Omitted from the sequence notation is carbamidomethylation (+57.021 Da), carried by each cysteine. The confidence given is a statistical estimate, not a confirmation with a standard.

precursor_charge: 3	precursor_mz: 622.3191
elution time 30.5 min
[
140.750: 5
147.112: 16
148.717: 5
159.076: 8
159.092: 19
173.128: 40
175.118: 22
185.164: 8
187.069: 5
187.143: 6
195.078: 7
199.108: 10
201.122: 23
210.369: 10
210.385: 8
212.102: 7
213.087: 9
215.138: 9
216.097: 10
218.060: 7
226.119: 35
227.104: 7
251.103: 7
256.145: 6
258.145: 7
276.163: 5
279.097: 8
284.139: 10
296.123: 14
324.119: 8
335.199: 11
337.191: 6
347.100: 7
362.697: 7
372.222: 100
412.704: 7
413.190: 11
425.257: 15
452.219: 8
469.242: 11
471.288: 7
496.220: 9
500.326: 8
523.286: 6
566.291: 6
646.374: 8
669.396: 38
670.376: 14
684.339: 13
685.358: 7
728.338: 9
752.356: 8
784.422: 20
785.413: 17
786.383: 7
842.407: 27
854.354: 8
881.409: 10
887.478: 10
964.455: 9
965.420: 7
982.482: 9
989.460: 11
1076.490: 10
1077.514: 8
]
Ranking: {"KNPEPWETVDPTVPQK": "99%"}
Mods: none
Formula: C84H129N21O27
Backbone bonds with an ion: 9 of 15
Source protein: Normal mucosa of esophagus-specific gene 1 protein (NMES1, Q9C002)
Position in protein: 46-61
Measured neutral mass: 1863.935 Da
Residues whose order the peaks leave open: K1-E4, W6-E7, P11-T12, P14-Q15
Interpreted peaks:
372.222 → y3
669.396 → y6
226.119 → b2-NH3
784.422 → y7
159.092 → imm. W
147.112 → y1
335.199 → y6++
469.242 → b4
881.409 → b7
964.455 → b8-H2O
982.482 → b8
452.219 → b4-NH3
258.145 → y2-NH3
965.420 → b8-NH3
471.288 → y4
523.286 → PTVPQ internal
566.291 → b5

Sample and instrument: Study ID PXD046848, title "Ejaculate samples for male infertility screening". Sampled organism(s): Homo sapiens. Conditions of this sample: material: spermatozoa; clinical group: healthy normozoospermic fertile. Digest: trypsin. Source instrument: Q Exactive HF.